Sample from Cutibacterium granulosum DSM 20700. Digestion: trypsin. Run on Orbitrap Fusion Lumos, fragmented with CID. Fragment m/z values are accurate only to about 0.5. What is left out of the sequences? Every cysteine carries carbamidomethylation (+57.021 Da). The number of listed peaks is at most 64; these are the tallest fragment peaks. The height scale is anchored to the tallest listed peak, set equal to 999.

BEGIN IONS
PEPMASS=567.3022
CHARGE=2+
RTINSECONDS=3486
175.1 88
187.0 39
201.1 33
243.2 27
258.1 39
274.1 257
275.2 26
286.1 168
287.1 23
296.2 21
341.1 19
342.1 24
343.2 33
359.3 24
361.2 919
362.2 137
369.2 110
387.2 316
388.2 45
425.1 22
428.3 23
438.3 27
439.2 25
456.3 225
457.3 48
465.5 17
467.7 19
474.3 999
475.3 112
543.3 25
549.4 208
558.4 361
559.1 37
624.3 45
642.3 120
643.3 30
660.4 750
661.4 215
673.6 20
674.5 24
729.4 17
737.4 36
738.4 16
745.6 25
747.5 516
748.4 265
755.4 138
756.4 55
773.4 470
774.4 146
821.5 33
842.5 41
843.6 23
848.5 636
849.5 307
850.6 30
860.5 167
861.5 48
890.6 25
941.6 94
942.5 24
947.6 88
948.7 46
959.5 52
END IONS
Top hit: ADVTSWLSVR (0.99)
Precursor mass error: +1.9 ppm | Intensity explained: 90% | Bonds covered: 8 of 9 | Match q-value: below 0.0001 | Organism: Cutibacterium granulosum | Observed mass: 1132.590 Da | Residues the ladder does not order: A1-D2
Annotated peaks:
175.1  y1
274.1  y2
361.2  y3
474.3  y4
660.4  y5
747.5  y6
848.5  y7
947.6  y8
187.0  b2
286.1  b3
387.2  b4
773.4  b7
860.5  b8
959.5  b9
343.2  y3-H2O
729.4  y6-H2O
369.2  b4-H2O
456.3  b5-H2O
642.3  b6-H2O
755.4  b7-H2O
842.5  b8-H2O
941.6  b9-H2O
359.3  a4
558.4  precursor-H2O^2
362.2  y3 iso1
388.2  b4 iso1
475.3  y4 iso1
643.3  b6-H2O iso1
661.4  y5 iso1
748.4  y6 iso1
756.4  b7-H2O iso1
774.4  b7 iso1
843.6  b8-H2O iso1
849.5  y7 iso1
861.5  b8 iso1
942.5  b9-H2O iso1
948.7  y8 iso1